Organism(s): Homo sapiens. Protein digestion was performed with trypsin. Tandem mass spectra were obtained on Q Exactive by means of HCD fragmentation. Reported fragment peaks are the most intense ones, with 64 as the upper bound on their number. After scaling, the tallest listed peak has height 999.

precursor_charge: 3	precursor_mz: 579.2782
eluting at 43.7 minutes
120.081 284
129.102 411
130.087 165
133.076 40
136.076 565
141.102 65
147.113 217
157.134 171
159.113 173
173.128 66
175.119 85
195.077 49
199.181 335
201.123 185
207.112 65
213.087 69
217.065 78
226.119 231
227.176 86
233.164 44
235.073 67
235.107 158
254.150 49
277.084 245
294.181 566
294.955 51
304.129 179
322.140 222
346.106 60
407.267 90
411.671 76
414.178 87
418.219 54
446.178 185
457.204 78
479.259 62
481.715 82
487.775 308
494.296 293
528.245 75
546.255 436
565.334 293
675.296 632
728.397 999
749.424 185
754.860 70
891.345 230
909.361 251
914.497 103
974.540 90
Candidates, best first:
1. KGDSSAEM[+15.9949]SVYASLFK | 99%
Molecular formula: C75H118N18O27S
Calculated mass: 1734.8135 Da
Precursor error: -0.4 ppm
Matched intensity: 75%
Bond coverage: 10 of 15
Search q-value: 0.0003
Protein match: Mitogen-activated protein kinase kinase kinase 20 (MAP3K20, Q9NYL2)
Taxon: Homo sapiens
Neutral mass: 1734.813 Da
Residues whose order the peaks leave open: K1-A6
Assignments:
147.113,y1 +K
294.181,y2 +F
407.267,y3 +L
494.296,y4 +S
565.334,y5 +A
728.397,y6 +Y
914.497,y8 +SV
546.255,b6
675.296,b7 +E
411.671,b8^2 +M[+15.9949]
909.361,b9 +S
129.102,y1-H2O
130.087,y1-NH3
457.204,b5-H2O
528.245,b6-H2O
891.345,b9-H2O
446.178,b9-H2O^2
173.128,SL-CO internal
201.123,SL internal
207.112,YA-CO internal
217.065,M[+15.9949]S-H2O internal
235.073,M[+15.9949]S internal
235.107,YA internal
277.084,EM[+15.9949] internal
304.129,YAS-H2O internal
322.140,YAS internal
120.081,immonium F
136.076,immonium Y